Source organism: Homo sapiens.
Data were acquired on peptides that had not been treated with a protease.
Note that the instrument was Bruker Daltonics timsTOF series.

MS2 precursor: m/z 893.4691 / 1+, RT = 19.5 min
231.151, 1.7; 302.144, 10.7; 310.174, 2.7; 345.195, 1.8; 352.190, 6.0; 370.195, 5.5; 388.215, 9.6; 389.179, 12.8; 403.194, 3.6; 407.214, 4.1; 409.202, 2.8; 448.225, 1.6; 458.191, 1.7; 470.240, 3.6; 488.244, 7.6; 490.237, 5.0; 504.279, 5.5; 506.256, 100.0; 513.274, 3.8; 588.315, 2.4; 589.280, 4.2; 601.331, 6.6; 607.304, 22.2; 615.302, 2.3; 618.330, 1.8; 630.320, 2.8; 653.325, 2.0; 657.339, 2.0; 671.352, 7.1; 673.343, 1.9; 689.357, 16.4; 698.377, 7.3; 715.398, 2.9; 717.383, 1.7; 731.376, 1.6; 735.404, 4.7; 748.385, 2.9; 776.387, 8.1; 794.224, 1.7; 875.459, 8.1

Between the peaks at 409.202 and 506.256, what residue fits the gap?
The spacing comes out at 97.054. That corresponds to proline (P), residue mass 97.053.

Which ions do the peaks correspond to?
302.14 int. PGF, 388.22 b4, 389.18 int. PGFS, 403.19 int. TPGF, 409.20 y4, 488.24 y5-H2O, 506.26 y5, 607.30 y6, 671.35 b7-H2O, 689.36 b7, 717.38 y7-H2O, 735.40 y7, 748.39 a8, 776.39 b8, 875.46 p-H2O

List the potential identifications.
SAKTPGFSV
How sure: confident
Not ruled out: nothing close

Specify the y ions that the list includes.
y4, y5, y6 and y7.

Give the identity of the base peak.
The m/z 506.256 peak is y5, meaning the last 5 residues (PGFSV), charge 1+.

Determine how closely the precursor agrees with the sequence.
The calculated m/z comes out at 893.4727, for an error of -4.0 ppm.